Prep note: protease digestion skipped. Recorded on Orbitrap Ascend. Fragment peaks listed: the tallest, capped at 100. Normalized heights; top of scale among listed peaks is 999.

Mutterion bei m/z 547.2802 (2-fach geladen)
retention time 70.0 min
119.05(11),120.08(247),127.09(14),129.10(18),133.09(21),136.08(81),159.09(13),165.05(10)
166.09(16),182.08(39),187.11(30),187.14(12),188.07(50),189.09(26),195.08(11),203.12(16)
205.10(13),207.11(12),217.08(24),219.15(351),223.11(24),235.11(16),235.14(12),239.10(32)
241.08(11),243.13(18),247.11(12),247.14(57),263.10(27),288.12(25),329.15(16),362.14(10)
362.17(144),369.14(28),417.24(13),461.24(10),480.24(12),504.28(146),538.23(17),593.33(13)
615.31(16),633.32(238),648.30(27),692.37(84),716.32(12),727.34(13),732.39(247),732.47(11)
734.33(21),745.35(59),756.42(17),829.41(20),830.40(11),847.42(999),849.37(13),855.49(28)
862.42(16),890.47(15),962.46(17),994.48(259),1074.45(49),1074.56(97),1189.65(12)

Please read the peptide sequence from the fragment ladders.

The 2+ precursor ion, m/z 547.2802, has neutral mass 1092.546 Da.

The y-ion series, read from the C-terminus, with a start of 19.018 (water plus a proton):
y? 417.24: +398.22 = a stretch of undetermined residues
y? 504.28: +87.04 = S
y? 633.32: +129.04 = E
y? 732.39: +99.07 = V
y? 847.42: +115.03 = D
y? 994.48: +147.06 = F
From the last y ion up to MH+: 99.07 = V

b ions in order from the N-terminus, measured from a proton (1.007):
b2 247.14: +246.13 = perhaps F + V (order unknown)
b3 362.17: +115.03 = D
b4 461.24: +99.07 = V
b? 962.46: +501.22 = a stretch of undetermined residues
The gap from the last b ion to the whole peptide (MH+, less water) is 113.08, which corresponds to L/I

From b 962.46, y 417.24 and the neutral mass: 285.14 = perhaps E + R, or V + W (order unknown)

Together the steps give VFDVES[gap 285.14]L, with each open stretch written as its mass. L = Leu or Ile.

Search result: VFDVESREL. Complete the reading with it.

Gap 285.14 -> RE (285.144)
The whole peptide comes to 1092.545 Da, against 1092.546 measured.

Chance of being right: 0.99
Annotation: y3 +REL (417.24), y4 +S (504.28), y5 +E (633.32), y6 +V (732.39), y7 +D (847.42), y8 +F (994.48), b2 +VF (247.14), b3 +D (362.17), b4 +V (461.24), b8 (962.46), y2-18 (243.13), y5-18 (615.31), y7-18 (829.41), y7-17 (830.40), a2 (219.15), int(ES-28) (189.09), int(ES) (217.08), int(FD-28) (235.11), int(FD) (263.10), Imm-F (120.08)